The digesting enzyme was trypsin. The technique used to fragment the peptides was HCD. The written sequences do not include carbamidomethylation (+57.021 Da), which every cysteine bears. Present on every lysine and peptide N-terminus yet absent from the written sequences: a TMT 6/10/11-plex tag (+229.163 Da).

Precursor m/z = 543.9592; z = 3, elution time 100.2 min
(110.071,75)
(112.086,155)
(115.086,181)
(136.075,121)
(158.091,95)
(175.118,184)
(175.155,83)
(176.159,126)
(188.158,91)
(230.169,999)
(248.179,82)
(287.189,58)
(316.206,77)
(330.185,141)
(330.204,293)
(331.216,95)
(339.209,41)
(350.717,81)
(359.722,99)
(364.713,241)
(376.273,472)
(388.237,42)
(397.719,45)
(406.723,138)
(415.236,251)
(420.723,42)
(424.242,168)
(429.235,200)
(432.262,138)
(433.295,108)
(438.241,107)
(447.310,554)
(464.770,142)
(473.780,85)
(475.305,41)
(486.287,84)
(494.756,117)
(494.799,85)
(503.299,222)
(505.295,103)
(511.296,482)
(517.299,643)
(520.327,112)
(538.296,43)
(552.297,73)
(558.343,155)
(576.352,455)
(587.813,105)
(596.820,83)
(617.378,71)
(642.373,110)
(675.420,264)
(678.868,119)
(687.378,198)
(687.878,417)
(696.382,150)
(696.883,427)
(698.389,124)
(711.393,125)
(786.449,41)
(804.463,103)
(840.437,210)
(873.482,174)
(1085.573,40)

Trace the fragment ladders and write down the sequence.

The neutral mass of the precursor (m/z 543.9592, 3+) is 1628.856 Da.

Starting from water plus a proton (19.018), the y series reads from the C-terminus:
y1 376.273: +357.255 = K(+229.16)
y2 447.310: +71.037 = A
y3 576.352: +129.042 = E
y4 675.420: +99.068 = V
y5 804.463: +129.043 = E
Mass difference, last y ion to MH+: 825.40 = a gap, not read here

b ladder, read from the N-terminal end, beginning with a proton (1.007):
b1 331.216: +330.209 = T with the terminal +229.16
b2 432.262: +101.046 = T
b3 503.299: +71.037 = A

Joining the ladders at b 503.299 and y 804.463: 323.11 = a gap (could be C(+57.02) + Y, in either order)

Combined: TTA<gap 323.11>EVEAK. These steps give only the mass of each gap.

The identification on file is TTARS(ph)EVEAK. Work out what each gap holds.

323.11 = RS(ph) (calculated 323.099)
Total: 1628.854 Da calculated, 1628.856 Da from the precursor.

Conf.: confident, 99%
Labelled peaks:
230.169	cleaved tag
447.310	y2
511.296	p-H3PO4 3+
376.273	y1
576.352	y3
330.204	b4 2+
675.420	y4
364.713	b5-H3PO4 2+
503.299	b3
429.235	b6-H3PO4 2+
873.482	y6-H3PO4
558.343	y3-H2O
112.086	imm. R-NH3
432.262	b2
642.373	b4-NH3
804.463	y5
331.216	b1
475.305	a3
786.449	y5-H2O
1085.573	b8-H3PO4